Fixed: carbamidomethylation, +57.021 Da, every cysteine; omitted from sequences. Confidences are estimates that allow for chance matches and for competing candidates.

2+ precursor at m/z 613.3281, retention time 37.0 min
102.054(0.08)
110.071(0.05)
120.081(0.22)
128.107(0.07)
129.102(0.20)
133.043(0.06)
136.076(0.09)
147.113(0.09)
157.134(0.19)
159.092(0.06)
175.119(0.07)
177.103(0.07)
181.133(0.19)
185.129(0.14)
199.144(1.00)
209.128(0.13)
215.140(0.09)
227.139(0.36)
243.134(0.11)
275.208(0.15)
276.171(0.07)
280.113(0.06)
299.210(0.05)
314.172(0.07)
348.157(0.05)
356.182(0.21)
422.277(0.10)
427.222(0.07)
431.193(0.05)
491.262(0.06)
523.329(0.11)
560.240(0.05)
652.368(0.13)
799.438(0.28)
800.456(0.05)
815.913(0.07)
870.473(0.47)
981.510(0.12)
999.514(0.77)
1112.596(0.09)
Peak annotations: a2 = 199.144, y8 = 999.514, y7 = 870.473, b2 = 227.139, y6 = 799.438, imm F = 120.081, b3 = 356.182, y1-H2O = 129.102, y2 = 275.208, y5 = 652.368, b2-H2O = 209.128, y8-H2O = 981.510, y4 = 523.329, LE internal = 243.134, y3 = 422.277, LE-CO internal = 215.140, y9 = 1112.596, y1 = 147.113, imm E = 102.054, b4 = 427.222, LEA internal = 314.172, FK internal = 276.171, EAF internal = 348.157
Ranking:
  [Acetyl]-ALEAFETFKK (very strong, 99%)
Calculated monoisotopic mass: 1224.6390 Da
Explained intensity: 78%
Source protein: Sorbitol dehydrogenase (SORD, Q00796)
Organism: Homo sapiens
Precursor neutral mass: 1224.642 Da
Stretches of unproven order: none

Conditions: Biological source: Homo sapiens. Cleavage enzyme: trypsin. Fragmentation was carried out by HCD.